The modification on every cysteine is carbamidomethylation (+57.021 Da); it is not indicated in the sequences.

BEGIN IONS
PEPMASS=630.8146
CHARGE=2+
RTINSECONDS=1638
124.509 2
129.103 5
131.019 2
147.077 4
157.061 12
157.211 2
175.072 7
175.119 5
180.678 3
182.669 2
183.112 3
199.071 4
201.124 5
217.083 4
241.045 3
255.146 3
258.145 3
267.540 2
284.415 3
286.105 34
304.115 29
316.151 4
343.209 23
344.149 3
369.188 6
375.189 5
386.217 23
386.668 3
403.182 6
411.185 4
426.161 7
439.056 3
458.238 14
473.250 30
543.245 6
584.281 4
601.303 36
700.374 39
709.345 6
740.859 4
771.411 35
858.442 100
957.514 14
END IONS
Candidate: SSEVSAVQSPGGR, confident, 99%
Mods: none | Molecular formula: C50H85N17O21 | Error: +3.2 ppm | Cleavages seen: 9 of 12 | Source protein: Cyclin-I2 (CCNI2, Q6ZMN8) | Protein positions: 13-25 | Species: Homo sapiens | Neutral mass: 1259.615 Da | Residues whose order the peaks leave open: P10-G12
Interpreted peaks:
mz,ion
147.077,a2
157.061,b2-H2O
175.072,b2
175.119,y1
199.071,internal SE-H2O
217.083,internal SE
258.145,internal VSA
286.105,b3-H2O
304.115,b3
316.151,internal SEV
369.188,y4-NH3
375.189,a4
386.217,y4
403.182,b4
473.250,y5
543.245,b6-H2O
584.281,y6-NH3
601.303,y6
700.374,y7
771.411,y8
858.442,y9
957.514,y10

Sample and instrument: Sample organism: Homo sapiens. Frag. method: HCD.